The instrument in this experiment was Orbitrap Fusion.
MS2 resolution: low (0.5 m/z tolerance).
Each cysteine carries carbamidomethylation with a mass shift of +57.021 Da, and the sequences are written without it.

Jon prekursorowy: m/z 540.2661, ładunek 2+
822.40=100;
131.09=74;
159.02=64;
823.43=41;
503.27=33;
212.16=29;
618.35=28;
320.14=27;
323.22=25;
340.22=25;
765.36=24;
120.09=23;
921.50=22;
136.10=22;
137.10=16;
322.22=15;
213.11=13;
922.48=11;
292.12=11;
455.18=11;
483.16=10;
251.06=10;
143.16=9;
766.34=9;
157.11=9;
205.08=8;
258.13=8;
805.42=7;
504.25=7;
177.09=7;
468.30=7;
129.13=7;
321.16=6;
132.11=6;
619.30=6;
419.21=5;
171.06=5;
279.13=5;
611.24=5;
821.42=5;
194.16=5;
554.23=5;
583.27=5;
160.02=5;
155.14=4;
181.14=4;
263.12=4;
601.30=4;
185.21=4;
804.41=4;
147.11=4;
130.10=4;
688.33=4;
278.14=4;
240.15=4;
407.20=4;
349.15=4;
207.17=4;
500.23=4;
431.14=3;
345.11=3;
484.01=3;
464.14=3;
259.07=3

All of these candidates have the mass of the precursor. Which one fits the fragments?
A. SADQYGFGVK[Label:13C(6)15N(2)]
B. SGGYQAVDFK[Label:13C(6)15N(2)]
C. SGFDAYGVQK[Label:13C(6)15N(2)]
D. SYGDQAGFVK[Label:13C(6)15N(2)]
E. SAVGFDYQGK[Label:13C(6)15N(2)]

SAVGFDYQGK[Label:13C(6)15N(2)], labeled E.

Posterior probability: 0.99
Assigned peaks:
y1 +K[Label:13C(6)15N(2)]: 155.14
y2 +G: 212.16
y3 +Q: 340.22
y4 +Y: 503.27
y5 +D: 618.35
y6 +F: 765.36
y7 +G: 822.40
y8 +V: 921.50
b2 +SA: 159.02
b3 +V: 258.13
y2-18: 194.16
y3-18: 322.22
y3-17: 323.22
y5-17: 601.30
y7-18: 804.41
y7-17: 805.42
b3-18: 240.15
a2: 131.09
Imm-F: 120.09
Imm-Y: 136.10
y4+i: 504.25
y5+i: 619.30
y6+i: 766.34
y7+i: 823.43
y8+i: 922.48